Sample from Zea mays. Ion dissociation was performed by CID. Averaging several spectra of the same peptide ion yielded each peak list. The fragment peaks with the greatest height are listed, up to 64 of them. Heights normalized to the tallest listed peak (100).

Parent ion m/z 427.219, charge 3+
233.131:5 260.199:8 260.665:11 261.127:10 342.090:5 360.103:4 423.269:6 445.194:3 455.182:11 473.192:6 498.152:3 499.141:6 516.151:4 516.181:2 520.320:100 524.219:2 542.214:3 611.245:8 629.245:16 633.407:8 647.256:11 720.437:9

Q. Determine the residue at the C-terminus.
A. K (lysine).

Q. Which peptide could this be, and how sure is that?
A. EDDLSSLPYLK (99%)

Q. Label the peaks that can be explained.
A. PY-CO internal = 233.131; y2 = 260.199; y4(2+) = 260.665; PY internal = 261.127; b3-H2O = 342.090; b3 = 360.103; y3 = 423.269; a4 = 445.194; b4-H2O = 455.182; b4 = 473.192; y4 = 520.320; b5-H2O = 542.214; b6-H2O = 629.245; y5 = 633.407; b6 = 647.256; y6 = 720.437

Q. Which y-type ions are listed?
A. y2, y3, y4, y5 and y6.

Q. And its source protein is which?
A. Cytochrome P450 71C3 (CYP71C3, P93703), residues 374 to 384.

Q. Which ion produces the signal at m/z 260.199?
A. At m/z 260.199 the ion is y2, which denotes the last 2 residues (LK), charge 1+.